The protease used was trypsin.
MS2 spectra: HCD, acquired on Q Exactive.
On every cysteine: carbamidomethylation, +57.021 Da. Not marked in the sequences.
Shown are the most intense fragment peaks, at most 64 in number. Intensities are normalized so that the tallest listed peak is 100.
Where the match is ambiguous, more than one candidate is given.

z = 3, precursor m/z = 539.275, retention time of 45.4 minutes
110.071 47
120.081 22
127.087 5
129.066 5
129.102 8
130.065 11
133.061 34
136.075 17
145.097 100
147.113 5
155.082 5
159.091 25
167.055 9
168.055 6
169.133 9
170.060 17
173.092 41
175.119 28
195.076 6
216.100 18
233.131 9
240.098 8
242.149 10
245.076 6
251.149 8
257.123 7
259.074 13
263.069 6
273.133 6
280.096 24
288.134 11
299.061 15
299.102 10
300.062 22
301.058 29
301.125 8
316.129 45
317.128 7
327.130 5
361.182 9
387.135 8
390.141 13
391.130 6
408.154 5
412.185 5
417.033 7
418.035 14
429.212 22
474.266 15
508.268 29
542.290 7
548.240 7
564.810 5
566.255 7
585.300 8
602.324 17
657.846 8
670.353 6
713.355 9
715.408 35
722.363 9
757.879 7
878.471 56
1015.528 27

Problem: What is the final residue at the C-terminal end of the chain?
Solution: Arginine [R].

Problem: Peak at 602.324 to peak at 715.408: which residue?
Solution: Observed 113.084, residue mass 113.084, matched to leucine or isoleucine (L/I).

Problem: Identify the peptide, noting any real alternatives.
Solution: TAEDALHYLQLADR
Assignment confidence: firm

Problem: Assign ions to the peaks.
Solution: 110.071 (immonium H); 136.075 (immonium Y); 145.097 (a2); 155.082 (b2-H2O); 173.092 (b2); 175.119 (y1); 242.149 (LQ internal); 245.076 (ED internal); 251.149 (LH internal); 361.182 (y3); 474.266 (y4); 508.268 (y8++); 564.810 (y9++); 585.300 (y5-NH3); 602.324 (y5); 657.846 (y11++); 713.355 (y12-H2O++); 715.408 (y6); 722.363 (y12++); 757.879 (y13++); 878.471 (y7); 1015.528 (y8)

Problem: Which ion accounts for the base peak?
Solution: That peak, m/z 145.097, is a2: the first 2 residues (TA), charge 1+, minus CO.